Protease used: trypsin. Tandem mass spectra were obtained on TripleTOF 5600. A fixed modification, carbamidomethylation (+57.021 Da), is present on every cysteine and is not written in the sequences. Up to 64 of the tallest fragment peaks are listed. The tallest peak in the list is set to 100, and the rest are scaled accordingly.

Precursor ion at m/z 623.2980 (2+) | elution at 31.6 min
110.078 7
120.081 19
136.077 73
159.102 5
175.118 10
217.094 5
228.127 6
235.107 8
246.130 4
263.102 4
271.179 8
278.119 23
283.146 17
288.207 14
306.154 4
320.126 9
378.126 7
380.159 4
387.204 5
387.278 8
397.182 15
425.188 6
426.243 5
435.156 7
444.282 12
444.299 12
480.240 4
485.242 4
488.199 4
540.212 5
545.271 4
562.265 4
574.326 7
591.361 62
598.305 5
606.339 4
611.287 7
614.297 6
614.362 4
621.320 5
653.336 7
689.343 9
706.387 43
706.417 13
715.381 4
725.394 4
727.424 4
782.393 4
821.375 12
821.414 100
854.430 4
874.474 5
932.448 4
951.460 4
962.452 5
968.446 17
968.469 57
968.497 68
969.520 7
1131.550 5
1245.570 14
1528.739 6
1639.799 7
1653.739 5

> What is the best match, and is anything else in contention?
* GGYFDDFGVIR, 99%

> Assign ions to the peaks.
y7 821.414
immonium Y 136.077
y8 968.497
y5 591.361
y6 706.387
b3 278.119
immonium F 120.081
y2 288.207
y4 444.299
y1 175.118
int(DFG) 320.126
y2-NH3 271.179
y3 387.278
y5-NH3 574.326
int(DDFG) 435.156
b4 425.188
p-H2O++ 614.297
b5 540.212
y9 1131.550
y8-NH3 951.460

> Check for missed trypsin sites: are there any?
No missed sites.